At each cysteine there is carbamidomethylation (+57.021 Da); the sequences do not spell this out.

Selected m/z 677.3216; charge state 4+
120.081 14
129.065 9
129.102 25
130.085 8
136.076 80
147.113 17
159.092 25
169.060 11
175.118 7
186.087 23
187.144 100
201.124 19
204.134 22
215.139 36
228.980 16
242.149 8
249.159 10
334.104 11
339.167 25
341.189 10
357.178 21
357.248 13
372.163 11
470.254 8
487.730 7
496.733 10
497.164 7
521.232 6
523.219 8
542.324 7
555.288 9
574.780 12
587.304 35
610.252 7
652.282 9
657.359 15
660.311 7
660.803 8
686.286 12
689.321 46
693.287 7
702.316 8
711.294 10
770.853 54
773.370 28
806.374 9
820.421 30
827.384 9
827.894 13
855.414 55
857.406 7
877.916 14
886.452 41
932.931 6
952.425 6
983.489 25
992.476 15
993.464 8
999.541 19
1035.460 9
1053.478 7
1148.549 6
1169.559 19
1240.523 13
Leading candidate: TLYGEM(+15.99)IQTLYGGDGVHPMQSAHGK (99%)
Formula: C117H180N32O38S2
Calculated mass: 2705.2578 Da
Precursor mass error: -0.2 ppm
Bond coverage: 13 of 24
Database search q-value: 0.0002
Measured neutral mass: 2705.257 Da
Order not shown by the fragments: T1-L2, Y3-M6, I7-Q8, G13-D14, G15-V16, P18-A22
Peak labels: 147.113 -> y1+, 204.134 -> y2+, 341.189 -> y3+, 855.414 -> y8+, 992.476 -> y9+, 496.733 -> y9++, 1148.549 -> y11+, 574.780 -> y11++, 660.803 -> y13++, 689.321 -> y14++, 770.853 -> y15++, 827.384 -> y16++, 877.916 -> y17++, 215.139 -> b2+, 711.294 -> b6+, 952.425 -> b8+, 1053.478 -> b9+, 129.102 -> y1-H2O+, 130.085 -> y1-NH3+, 487.730 -> y9-H2O++, 652.282 -> y13-NH3++, 932.931 -> y18-H2O++, 693.287 -> b6-H2O+, 806.374 -> b7-H2O+, 1035.460 -> b9-H2O+, 187.144 -> a2+, 242.149 -> internal IQ, 334.104 -> internal GEM(+15.99), 497.164 -> internal YGEM(+15.99), 136.076 -> imm. Y

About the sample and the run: Recorded for this sample: organism: Metallosphaera javensis and Candidatus Micrarchaeota ARM-1; material: whole cells; treatment: co-culture with symbiont ARM-1. Protein digestion was performed with trypsin. Note that the data were acquired on Orbitrap Exploris 480 with HCD fragmentation.